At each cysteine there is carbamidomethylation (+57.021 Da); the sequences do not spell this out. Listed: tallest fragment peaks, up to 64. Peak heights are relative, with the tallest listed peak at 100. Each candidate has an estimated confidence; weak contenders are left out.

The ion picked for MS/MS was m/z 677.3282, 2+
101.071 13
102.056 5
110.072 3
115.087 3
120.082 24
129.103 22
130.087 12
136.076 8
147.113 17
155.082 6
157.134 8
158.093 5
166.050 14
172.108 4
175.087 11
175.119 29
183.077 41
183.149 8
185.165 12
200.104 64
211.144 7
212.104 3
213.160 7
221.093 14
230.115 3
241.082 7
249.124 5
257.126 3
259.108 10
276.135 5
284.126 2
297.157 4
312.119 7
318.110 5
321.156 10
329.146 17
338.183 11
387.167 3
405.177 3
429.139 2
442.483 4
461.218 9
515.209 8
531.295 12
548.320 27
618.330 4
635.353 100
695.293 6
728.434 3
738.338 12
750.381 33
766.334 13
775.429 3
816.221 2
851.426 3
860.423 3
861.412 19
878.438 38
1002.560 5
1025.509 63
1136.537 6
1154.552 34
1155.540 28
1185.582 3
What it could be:
1. AQEFQDSPIYR [0.99]
Elemental formula: C60H88N16O20
Precursor error: +4.3 ppm
Share of listed intensity explained: 69%
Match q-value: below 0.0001
Observed mass: 1352.642 Da
Annotation:
101.071 13 imm. Q
102.056 5 imm. E
110.072 3 ?
115.087 3 ?
120.082 24 imm. F
129.103 22 ?
130.087 12 ?
136.076 8 imm. Y
147.113 17 ?
155.082 6 ?
157.134 8 ?
158.093 5 y1-NH3
166.050 14 ?
172.108 4 a2
175.087 11 ?
175.119 29 y1
183.077 41 b2-NH3
183.149 8 internal-PI-CO
185.165 12 ?
200.104 64 b2
211.144 7 internal-PI
212.104 3 ?
213.160 7 ?
221.093 14 ?
230.115 3 ?
241.082 7 ?
249.124 5 ?
257.126 3 ?
259.108 10 ?
276.135 5 internal-FQ
284.126 2 ?
297.157 4 ?
312.119 7 b3-NH3
318.110 5 ?
321.156 10 y2-NH3
329.146 17 b3
338.183 11 y2
387.167 3 internal-QEF-H2O
405.177 3 internal-QEF
429.139 2 ?
442.483 4 ?
461.218 9 ?
515.209 8 ?
531.295 12 y4-NH3
548.320 27 y4
618.330 4 y5-NH3
635.353 100 y5
695.293 6 ?
728.434 3 ?
738.338 12 ?
750.381 33 y6
766.334 13 ?
775.429 3 ?
816.221 2 ?
851.426 3 ?
860.423 3 y7-H2O
861.412 19 y7-NH3
878.438 38 y7
1002.560 5 ?
1025.509 63 y8
1136.537 6 y9-H2O
1154.552 34 y9
1155.540 28 ?
1185.582 3 ?

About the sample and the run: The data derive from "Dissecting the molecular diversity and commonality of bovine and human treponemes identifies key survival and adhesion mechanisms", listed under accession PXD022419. Cell pellets lysed in SDS/DTT with heating and sonication, FASP digestion with trypsin, desalted; nanoLC on a 50 cm C18 column with a 90 min gradient; Q Exactive data-dependent top-10 HCD. The sample: material: cell pellet. Digestion: trypsin. These spectra were measured on Q Exactive.